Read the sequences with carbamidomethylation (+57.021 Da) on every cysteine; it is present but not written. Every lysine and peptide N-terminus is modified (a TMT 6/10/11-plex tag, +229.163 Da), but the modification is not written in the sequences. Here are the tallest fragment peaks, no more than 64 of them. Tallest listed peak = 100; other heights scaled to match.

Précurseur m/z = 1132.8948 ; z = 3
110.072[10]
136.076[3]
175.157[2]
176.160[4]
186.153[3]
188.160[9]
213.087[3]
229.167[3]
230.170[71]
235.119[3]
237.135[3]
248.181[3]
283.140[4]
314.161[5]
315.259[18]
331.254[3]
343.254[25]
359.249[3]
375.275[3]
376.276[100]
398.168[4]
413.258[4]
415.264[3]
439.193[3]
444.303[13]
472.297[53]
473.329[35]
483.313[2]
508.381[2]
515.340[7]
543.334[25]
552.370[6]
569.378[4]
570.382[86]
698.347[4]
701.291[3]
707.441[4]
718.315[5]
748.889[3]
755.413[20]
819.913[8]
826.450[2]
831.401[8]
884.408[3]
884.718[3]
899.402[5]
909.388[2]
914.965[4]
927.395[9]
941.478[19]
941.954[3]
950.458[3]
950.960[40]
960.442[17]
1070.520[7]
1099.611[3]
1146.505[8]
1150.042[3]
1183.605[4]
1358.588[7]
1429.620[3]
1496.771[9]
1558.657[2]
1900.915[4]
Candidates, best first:
  LEAPDADELPRSDFDPGQDTYQHPPK (0.99)
Formula: C144[13C]8H228N36[15N]2O50 | Monoisotopic mass: 3395.6676 Da | Precursor error: -1.5 ppm | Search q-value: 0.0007 | Measured neutral mass: 3395.663 Da | Residues the ladder does not order: P4-D5, P10-D13, F14-D15, P16-D19, T20-Q22
Assignments: 110.072 = imm H | 136.076 = imm Y | 213.087 = int PD | 230.170 = tag ion | 235.119 = int HP | 283.140 = int PGQ | 315.259 = a1 | 343.254 = b1 | 359.249 = y1-NH3 | 376.276 = y1 | 398.168 = int DPGQ | 444.303 = a2 | 472.297 = b2 | 473.329 = y2 | 515.340 = a3 | 543.334 = b3 | 552.370 = y3-H2O | 570.382 = y3 | 707.441 = y4 | 718.315 = int PRSDFD | 748.889 = y11++ | 755.413 = b5 | 819.913 = b13++ | 826.450 = b6 | 941.478 = b7 | 941.954 = b15-H2O++ | 950.960 = b15++ | 1070.520 = b8 | 1099.611 = y7 | 1183.605 = b9 | 1496.771 = y11 | 1900.915 = b15

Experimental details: The biological source of the sample is Mus musculus. Sample conditions: strain: C57BL/6 background; material: tibialis anterior muscle; health: mixed: healthy and Duchenne muscular dystrophy models; time: 16 weeks of age; multiplexed genotypes: wild type, mdx, mdx52 (3 mice each); fraction: IEF fraction 19. Proteins were proteolysed with trypsin. Mass spectrometer Q Exactive, fragmentation HCD.